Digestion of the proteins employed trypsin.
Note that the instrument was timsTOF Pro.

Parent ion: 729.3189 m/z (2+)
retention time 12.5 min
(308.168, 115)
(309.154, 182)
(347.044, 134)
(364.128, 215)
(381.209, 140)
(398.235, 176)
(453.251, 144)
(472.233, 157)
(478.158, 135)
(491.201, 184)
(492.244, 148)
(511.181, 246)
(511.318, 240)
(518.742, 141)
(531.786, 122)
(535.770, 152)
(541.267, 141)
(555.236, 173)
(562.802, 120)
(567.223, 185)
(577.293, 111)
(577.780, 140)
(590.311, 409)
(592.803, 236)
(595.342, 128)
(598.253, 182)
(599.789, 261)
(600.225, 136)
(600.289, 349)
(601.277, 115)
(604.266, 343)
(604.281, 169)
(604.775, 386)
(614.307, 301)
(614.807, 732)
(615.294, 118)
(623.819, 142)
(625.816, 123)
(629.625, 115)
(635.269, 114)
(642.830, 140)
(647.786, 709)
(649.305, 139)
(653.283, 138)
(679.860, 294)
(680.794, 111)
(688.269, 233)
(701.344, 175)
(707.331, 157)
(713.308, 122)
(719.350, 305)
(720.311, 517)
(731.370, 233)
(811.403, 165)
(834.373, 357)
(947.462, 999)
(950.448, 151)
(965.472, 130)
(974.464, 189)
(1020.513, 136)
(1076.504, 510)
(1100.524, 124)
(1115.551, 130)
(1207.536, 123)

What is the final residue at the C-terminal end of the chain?
Lysine, i.e. K.

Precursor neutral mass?
1456.623 Da [(m/z − 1.00728) × 2].

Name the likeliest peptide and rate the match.
YSMELDEKDEAK - near certain, 99%

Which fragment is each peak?
364.128 (b3-H2O+), 511.181 (b4+), 590.311 (y5+), 604.281 (y10++), 647.786 (y11++), 701.344 (y6-H2O+), 719.350 (y6+), 720.311 (p-H2O++), 834.373 (y7+), 947.462 (y8+), 1076.504 (y9+), 1207.536 (y10+)

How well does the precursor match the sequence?
Theoretical m/z = 729.3269, thus error = -10.9 ppm.

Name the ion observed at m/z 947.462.
m/z 947.462 is y8+: the last 8 residues (LDEKDEAK), charge 1+.